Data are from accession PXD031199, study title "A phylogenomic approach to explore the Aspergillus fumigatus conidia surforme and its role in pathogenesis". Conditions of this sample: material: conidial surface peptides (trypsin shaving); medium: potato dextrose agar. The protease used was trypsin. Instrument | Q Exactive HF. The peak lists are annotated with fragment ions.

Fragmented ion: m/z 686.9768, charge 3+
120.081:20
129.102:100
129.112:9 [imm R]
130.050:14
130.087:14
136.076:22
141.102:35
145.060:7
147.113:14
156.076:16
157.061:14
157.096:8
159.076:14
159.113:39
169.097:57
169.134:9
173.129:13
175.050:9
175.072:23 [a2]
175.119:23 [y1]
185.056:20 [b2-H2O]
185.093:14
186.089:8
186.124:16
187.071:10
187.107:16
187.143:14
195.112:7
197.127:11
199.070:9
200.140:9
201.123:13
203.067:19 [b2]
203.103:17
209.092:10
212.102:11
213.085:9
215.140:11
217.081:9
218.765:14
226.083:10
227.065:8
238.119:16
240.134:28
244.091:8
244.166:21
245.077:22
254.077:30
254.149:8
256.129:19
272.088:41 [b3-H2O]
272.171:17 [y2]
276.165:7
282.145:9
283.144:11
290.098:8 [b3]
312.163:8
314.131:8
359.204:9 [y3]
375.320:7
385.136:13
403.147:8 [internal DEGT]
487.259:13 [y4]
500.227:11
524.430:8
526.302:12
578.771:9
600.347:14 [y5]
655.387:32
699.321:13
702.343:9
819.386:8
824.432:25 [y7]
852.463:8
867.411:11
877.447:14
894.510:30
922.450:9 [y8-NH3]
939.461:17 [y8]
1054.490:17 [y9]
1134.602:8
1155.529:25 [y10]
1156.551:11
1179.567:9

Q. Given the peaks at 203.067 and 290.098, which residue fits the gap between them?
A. The match is serine (S): gap 87.031, residue mass 87.032.

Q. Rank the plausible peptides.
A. DSSVDEGTITDDHSLQSPR (confident, 99%)
Likely also present: MRPDQAPAKEPSNPPSPAATPASPAAPAAPASRPK (5+, m/z 687.16): y1 147.113, y2 244.166, b4 500.227, y6 655.387, b6 699.321, b8 867.411, y9 894.510